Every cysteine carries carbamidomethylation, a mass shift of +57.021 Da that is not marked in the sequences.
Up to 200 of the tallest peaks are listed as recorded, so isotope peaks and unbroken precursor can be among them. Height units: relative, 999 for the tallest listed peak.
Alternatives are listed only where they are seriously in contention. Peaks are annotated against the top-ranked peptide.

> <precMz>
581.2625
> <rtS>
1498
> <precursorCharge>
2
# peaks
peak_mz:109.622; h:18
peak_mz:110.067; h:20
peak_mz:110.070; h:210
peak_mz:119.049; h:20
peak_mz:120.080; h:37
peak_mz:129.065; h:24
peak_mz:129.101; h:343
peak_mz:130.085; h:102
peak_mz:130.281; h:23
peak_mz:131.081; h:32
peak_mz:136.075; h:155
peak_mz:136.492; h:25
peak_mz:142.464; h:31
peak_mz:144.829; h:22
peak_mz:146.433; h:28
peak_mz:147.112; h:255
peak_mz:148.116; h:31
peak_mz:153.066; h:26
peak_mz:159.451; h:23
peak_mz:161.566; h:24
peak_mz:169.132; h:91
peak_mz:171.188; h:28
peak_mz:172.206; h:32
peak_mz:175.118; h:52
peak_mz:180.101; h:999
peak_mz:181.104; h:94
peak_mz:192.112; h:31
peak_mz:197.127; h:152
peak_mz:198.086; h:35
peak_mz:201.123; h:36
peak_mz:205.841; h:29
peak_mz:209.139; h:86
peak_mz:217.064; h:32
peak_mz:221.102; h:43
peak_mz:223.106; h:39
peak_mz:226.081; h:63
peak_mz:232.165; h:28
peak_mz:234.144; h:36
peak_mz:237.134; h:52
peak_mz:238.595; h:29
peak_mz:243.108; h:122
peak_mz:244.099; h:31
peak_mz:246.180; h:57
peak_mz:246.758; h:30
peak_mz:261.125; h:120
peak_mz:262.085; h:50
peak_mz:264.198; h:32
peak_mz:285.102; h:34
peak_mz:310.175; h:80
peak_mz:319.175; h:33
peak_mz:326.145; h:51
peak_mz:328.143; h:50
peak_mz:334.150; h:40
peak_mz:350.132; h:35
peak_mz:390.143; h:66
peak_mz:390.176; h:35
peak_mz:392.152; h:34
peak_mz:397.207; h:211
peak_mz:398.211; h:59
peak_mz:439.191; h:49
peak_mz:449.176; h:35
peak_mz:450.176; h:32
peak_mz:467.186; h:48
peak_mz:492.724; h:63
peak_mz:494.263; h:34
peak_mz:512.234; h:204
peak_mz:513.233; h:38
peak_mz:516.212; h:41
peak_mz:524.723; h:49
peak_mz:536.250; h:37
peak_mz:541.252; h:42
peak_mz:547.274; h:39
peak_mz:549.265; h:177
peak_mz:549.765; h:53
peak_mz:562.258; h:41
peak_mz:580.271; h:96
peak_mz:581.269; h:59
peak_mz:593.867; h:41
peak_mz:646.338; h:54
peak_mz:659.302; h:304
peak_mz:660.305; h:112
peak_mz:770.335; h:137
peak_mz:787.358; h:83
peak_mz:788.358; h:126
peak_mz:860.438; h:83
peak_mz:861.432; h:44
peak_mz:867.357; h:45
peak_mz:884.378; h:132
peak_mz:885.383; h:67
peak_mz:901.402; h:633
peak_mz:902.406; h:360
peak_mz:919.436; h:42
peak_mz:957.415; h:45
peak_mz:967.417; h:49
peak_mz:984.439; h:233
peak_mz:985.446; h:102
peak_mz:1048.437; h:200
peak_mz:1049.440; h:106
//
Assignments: y1 (147.112) | y2 (310.175) | y3 (397.207) | y4 (512.234) | y5 (659.302) | y6 (787.358) | y7 (901.402) | y8 (1048.437) | y8^2+ (524.723) | b2 (261.125) | y1-H2O (129.101) | y1-NH3 (130.085) | y6-NH3 (770.335) | y7-NH3 (884.378) | y8-CH4SO (984.439) | y8-CH4SO^2+ (492.724) | y8-NH3^2+ (516.212) | b2-CH4SO (197.127) | b7-CH4SO (788.358) | parent-CH4SO^2+ (549.265) | internal FDS (350.132) | internal M[Oxidation]NQ (390.143) | internal NQF (390.176) | Imm-F (120.080) | Imm-Y (136.075) | y1 isotope (148.116) | y3 isotope (398.211) | y4 isotope (513.233) | parent-CH4SO^2+ isotope (549.765) | y5 isotope (660.305) | y7-NH3 isotope (885.383) | y7 isotope (902.406) | y8-CH4SO isotope (985.446) | y8 isotope (1049.440)
Matches:
* IM[Oxidation]NQFDSYK | 0.99
Modified residues: oxidation on M2
Chemical formula: C51H76N12O17S
Calculated mass: 1160.5172 Da
Error: -5.8 ppm
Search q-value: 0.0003
Source protein: 4-hydroxy-tetrahydrodipicolinate reductase (dapB, A5FNI0)
Location: 116-124

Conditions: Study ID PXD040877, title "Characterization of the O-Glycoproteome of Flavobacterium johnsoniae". This one is from Flavobacterium johnsoniae UW101. Experimental condition: strain: UW101; material: soluble fraction; extract: SDS-PAGE gel bands, trypsin digest. Cleaved with trypsin. Acquired on Orbitrap Fusion Lumos.